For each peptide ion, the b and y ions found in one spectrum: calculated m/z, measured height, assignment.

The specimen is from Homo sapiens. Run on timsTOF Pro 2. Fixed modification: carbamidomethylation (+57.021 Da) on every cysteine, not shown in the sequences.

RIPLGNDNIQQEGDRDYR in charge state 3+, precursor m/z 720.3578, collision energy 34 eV
338.182 100 y2
391.183 40 y6++
480.329 62 b4
583.763 69 y9++
697.326 51 y11++
766.421 96 b7
781.359 35 y6
840.372 45 y14++
853.932 69 b15++
880.464 45 b8
911.446 58 b16++
1001.982 60 y17++
1550.756 16 b14

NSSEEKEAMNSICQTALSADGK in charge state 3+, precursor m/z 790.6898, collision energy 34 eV
438.191 45 b8++
477.230 50 y5
503.711 54 b9++
525.748 46 y10++
547.199 54 b5
560.732 41 b10++
582.290 9 y11++
590.314 51 y6
604.248 83 b11++
625.806 22 y12++
660.790 39 b12++
661.352 100 y7
675.294 32 b6
682.827 46 y13++
740.806 58 b13++
762.399 39 y8
783.866 76 y15++
804.835 72 b14++
855.359 58 b15++
875.374 54 b8
890.458 55 y9
890.877 46 b16++
976.956 35 y18++
1006.415 27 b9
1050.488 49 y10
1084.994 43 y20++
1120.458 47 b10
1163.573 34 y11
1207.490 23 b11
1320.574 45 b12
1364.647 18 y13
1608.663 32 b14

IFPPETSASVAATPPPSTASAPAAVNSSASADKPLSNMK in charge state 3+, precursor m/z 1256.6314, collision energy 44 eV
592.312 100 y5
689.365 77 y6
843.425 51 b8
930.457 53 b9
1100.562 42 b11
1171.599 42 b12
1200.097 79 y25++
1248.624 91 y26++
1248.625 94 y12
1272.647 47 b13

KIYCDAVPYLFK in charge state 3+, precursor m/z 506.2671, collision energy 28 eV
294.181 100 y2
667.381 67 y5
680.307 20 b5
751.344 47 b6
947.466 85 b8

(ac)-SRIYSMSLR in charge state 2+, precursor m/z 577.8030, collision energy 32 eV
286.151 17 b2
288.203 51 y2
399.235 54 b3
506.276 74 y4
562.298 62 b4
756.371 100 y6
867.403 74 b7
869.455 33 y7
980.487 34 b8

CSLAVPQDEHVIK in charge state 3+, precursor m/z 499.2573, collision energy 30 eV
248.070 46 b2
359.265 64 y3
361.154 100 b3
432.191 77 b4
483.256 13 y8++
496.324 46 y4
531.260 31 b5
625.367 22 y5
628.312 4 b6
675.330 64 b12++
740.394 44 y6
868.452 20 y7
965.505 34 y8
1000.440 38 b9
1135.611 52 y10
1236.568 26 b11

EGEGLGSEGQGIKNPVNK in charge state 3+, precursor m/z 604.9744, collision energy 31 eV
261.156 16 y2
316.114 9 b3
350.211 1 y6++
373.135 8 b4
435.264 11 y8++
457.277 15 y4
486.219 7 b5
527.804 12 y10++
571.320 13 y5
592.325 8 y11++
630.273 3 b7
635.841 32 y12++
664.352 100 y13++
678.823 7 b14++
699.415 11 y6
720.894 17 y14++
727.350 8 b15++
749.405 44 y15++
759.316 7 b8
812.499 4 y7
813.926 13 y16++
816.337 6 b9
842.437 14 y17++
869.520 11 y8
997.579 4 y9
1054.600 7 y10
1270.675 6 y12
1327.696 6 y13

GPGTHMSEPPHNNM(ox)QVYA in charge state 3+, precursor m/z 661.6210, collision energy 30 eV
253.118 61 y2
447.692 45 b9++
450.210 22 b5
545.243 86 y9++
581.250 26 b6
621.770 69 b12++
668.282 27 b7
678.791 70 b13++
752.309 49 b14++
797.325 48 b8
816.338 69 b15++
865.872 100 b16++
886.380 57 y15++
894.377 20 b9
991.430 50 b10
992.425 74 y8

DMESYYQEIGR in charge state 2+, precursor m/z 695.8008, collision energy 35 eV
247.075 77 b2
376.117 49 b3
463.149 66 b4
474.267 70 y4
602.326 100 y5
626.213 23 b5
765.389 95 y6
789.276 40 b6
928.452 66 y7
1015.484 46 y8
1046.377 32 b8
1144.527 57 y9

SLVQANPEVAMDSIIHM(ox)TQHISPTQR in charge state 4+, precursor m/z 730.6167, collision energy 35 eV
300.192 58 b3
428.250 67 b4
499.287 37 b5
501.278 86 y4
588.310 51 y5
607.801 80 y10++
613.330 53 b6
676.330 67 y11++
701.394 55 y6
732.872 77 y12++
789.414 69 y13++
832.930 45 y14++
838.453 47 y7
955.964 57 y16++
966.512 51 y8
991.483 46 y17++
1041.017 79 y18++
1041.503 64 b19++
1067.559 41 y9
1105.538 77 y19++
1154.065 100 y20++
1211.086 47 y21++
1214.595 58 y10
1351.654 26 y11

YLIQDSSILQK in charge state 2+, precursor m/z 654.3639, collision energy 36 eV
277.155 100 b2
675.404 55 y6
790.430 21 y7
918.489 60 y8
1031.573 52 y9

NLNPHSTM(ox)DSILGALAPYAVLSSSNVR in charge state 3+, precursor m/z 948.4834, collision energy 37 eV
439.230 73 b4
557.235 76 b10++
562.294 48 y5
734.348 83 b14++
826.409 100 b16++
861.479 57 y8
932.516 46 y9
1095.579 70 y10
1192.632 19 y11

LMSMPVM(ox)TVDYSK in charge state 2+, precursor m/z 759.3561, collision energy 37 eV
332.164 100 b3
463.204 55 b4
512.235 36 y4
659.326 69 b6
859.387 37 y7
958.455 37 y8
1055.508 39 y9
1273.580 52 y11

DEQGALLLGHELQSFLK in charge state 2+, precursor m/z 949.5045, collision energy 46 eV
373.135 71 b3
430.157 59 b4
494.297 63 y4
501.194 100 b5
614.278 99 b6
622.356 53 y5
727.362 87 b7
1058.563 61 y9